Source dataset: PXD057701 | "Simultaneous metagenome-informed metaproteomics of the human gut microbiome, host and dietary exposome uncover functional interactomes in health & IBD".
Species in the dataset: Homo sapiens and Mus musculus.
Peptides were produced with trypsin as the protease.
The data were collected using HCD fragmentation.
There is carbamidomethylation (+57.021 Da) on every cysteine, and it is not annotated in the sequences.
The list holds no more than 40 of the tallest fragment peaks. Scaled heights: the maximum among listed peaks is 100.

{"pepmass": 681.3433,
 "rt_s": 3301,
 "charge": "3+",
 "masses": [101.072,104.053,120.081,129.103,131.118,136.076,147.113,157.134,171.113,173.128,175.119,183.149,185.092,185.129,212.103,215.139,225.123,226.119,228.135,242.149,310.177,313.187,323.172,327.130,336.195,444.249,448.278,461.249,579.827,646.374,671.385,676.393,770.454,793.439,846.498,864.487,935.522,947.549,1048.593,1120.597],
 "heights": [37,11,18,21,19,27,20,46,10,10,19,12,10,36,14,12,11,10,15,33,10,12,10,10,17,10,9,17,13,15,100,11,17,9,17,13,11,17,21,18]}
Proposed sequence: EKNICPNDMAVVPITANR
Conf.: about even
Competing matches: none close
Identified fragments:
104.053 imm(M)
175.119 y1
327.130 int PND
336.195 y6++
461.249 y4
671.385 y6
770.454 y7